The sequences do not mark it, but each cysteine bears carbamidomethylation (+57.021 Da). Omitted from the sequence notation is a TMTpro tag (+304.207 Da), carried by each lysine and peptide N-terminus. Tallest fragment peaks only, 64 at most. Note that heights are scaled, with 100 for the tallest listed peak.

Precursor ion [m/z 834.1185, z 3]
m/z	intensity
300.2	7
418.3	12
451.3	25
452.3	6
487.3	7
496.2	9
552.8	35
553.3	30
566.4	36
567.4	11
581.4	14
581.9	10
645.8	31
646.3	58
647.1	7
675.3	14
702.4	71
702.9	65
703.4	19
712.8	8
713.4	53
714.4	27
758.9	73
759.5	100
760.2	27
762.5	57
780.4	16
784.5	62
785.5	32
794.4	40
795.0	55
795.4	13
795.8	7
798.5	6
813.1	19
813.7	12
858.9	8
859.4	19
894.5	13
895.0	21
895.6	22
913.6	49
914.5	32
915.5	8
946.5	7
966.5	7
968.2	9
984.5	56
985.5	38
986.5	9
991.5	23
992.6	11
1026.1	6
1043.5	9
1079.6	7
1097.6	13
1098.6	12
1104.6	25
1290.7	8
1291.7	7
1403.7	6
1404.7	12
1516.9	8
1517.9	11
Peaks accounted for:
- 418.3: b1+
- 451.3: y1+
- 452.3: y1+ 13C
- 487.3: b2-H2O+
- 496.2: b7++
- 552.8: b8++
- 566.4: y2+
- 567.4: y2+ 13C
- 581.4: b9++
- 646.3: b10++
- 702.4: b11++
- 713.4: y3+
- 714.4: y3+ 13C
- 758.9: b12++
- 762.5: b5+
- 784.5: y4+
- 785.5: y4+ 13C
- 794.4: b13++
- 859.4: b14++
- 895.0: b15++
- 913.6: y5+
- 914.5: y5+ 13C
- 966.5: y6-H2O+
- 968.2: b16++
- 984.5: y6+
- 985.5: y6+ 13C
- 991.5: b7+
- 992.6: b7+ 13C
- 1079.6: y7-H2O+
- 1097.6: y7+
- 1104.6: b8+
- 1290.7: b10+
- 1291.7: b10+ 13C
- 1403.7: b11+
- 1516.9: b12+
What it could be:
* ISAADTQIGELIAEAM[+15.9949]DK (99%)
Molecular formula: C95[13C]14H184N22[15N]4O37S; Share of listed intensity explained: 63%; Bonds covered: 13 of 17

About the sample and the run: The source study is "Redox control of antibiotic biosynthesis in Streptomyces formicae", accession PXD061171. The sample under study is from Streptomyces formicae. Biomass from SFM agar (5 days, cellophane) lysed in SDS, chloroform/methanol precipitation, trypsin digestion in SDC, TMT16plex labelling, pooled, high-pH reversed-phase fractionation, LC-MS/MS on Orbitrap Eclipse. Recorded for this sample: material: whole-cell biomass; medium: SFM agar; time: 5 days growth. Enzyme used for proteolysis: trypsin. Instrument = Orbitrap Eclipse; fragmentation = CID. Fragment m/z values are accurate only to about 0.5.